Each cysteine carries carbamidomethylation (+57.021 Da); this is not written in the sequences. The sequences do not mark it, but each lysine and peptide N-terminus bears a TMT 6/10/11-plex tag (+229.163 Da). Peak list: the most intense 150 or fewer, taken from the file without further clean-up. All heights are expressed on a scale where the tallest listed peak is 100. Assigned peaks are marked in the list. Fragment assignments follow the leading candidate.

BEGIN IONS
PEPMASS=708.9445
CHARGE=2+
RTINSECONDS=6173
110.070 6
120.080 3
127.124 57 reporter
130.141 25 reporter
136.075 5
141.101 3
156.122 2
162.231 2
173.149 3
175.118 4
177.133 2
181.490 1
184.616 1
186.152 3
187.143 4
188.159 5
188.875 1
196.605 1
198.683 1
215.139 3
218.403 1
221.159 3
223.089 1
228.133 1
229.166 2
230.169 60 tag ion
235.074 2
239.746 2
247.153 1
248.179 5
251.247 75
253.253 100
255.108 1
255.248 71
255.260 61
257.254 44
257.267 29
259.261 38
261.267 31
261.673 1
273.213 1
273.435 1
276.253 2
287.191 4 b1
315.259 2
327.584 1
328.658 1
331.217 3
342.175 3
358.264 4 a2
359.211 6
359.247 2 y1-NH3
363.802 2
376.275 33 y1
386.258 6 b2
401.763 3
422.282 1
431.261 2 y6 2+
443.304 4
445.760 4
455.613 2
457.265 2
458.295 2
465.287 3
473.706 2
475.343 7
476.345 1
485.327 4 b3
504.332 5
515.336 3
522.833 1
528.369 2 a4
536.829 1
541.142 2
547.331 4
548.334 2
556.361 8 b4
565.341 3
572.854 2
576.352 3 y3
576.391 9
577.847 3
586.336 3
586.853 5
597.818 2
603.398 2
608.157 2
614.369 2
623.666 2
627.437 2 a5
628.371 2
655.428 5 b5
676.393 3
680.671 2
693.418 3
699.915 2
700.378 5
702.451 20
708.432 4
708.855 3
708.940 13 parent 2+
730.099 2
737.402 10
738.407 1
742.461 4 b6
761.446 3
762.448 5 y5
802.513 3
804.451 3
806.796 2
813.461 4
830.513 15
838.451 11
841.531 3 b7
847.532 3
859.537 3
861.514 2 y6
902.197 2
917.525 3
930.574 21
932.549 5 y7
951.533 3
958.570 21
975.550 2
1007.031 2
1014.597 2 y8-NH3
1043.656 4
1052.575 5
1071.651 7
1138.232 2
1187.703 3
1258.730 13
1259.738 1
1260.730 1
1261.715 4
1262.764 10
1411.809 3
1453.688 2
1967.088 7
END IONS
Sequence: GVVAVSVAEK
Confidence: very likely, 90%
Modifications: only the fixed ones
Chemical formula: C58[13C]8H115N13[15N]2O18
Calculated mass: 1415.8754 Da
Error: -0.6 ppm
Explained intensity: 23%
Bonds covered: 8 of 9
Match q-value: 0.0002
Precursor neutral mass: 1415.874 Da
Order taken from the database: A8-E9

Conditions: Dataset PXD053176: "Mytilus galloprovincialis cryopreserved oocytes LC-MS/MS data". Material from Mytilus galloprovincialis was analysed. Experimental condition: material: oocytes; multiplexed conditions: seawater control, DMSO 1.5 M, ethylene glycol 1.5 M, each cryoprotectant with flash freezing or monitored slow freezing; fraction: 5. The protease used was trypsin. The instrument in this experiment was LTQ Orbitrap Elite.